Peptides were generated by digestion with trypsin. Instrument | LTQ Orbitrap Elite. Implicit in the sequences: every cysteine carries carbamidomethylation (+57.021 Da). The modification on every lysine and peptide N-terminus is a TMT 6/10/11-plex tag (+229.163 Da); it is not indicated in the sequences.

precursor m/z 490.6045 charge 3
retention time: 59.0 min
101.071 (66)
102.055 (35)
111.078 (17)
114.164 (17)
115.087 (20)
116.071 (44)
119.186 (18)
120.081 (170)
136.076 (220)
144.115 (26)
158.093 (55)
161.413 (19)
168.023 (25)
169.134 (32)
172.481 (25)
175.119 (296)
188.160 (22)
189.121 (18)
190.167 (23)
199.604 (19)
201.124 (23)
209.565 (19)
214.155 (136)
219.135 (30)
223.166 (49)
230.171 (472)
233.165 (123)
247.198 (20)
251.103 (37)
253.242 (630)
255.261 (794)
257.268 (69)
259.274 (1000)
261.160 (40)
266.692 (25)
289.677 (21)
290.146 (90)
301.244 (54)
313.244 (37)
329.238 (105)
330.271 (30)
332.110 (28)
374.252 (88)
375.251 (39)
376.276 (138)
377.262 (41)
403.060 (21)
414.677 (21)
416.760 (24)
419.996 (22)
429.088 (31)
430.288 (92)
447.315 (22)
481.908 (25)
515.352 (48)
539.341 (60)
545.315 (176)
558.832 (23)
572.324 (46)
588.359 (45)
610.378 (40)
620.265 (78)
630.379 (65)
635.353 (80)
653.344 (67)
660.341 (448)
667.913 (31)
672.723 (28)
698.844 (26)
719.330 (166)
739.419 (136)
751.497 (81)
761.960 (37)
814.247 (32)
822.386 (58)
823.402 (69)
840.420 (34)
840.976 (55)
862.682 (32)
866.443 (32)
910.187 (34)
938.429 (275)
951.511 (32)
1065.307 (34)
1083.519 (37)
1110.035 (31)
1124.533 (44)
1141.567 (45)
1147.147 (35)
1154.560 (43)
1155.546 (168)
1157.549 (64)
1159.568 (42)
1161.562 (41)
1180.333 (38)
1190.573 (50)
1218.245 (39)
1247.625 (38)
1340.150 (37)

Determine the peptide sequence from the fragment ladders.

The precursor appears at m/z 490.6045 with charge 3+; its neutral mass is 1468.792 Da.

The b ions, taken from the N-terminus, build up from a proton (1.007):
b1 329.238: +328.231 = V with the terminal +229.16
b2 430.288: +101.050 = T
b3 545.315: +115.027 = D
b4 660.341: +115.026 = D
b5 823.402: +163.061 = Y
b6 938.429: +115.027 = D
Gap between the last b ion and the whole peptide (MH+, less water): 513.36 = possibly K(+229.16) + R

The steps fix VTDDYD{513.36}, where a mass stands for residues that they leave open.

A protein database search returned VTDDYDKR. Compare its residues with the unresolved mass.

513.36 = K[TMT6plex]R (calculated 513.359)
The whole peptide comes to 1468.793 Da, against 1468.792 measured.

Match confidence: 0.99
Peak identities:
175.119 y1+
266.692 y2++
1141.567 y7+
329.238 b1+
430.288 b2+
545.315 b3+
660.341 b4+
823.402 b5+
938.429 b6+
158.093 y1-NH3+
515.352 y2-NH3+
630.379 y3-NH3+
1124.533 y7-NH3+
301.244 a1+
332.110 int TDD
136.076 immonium Y
230.171 whole tag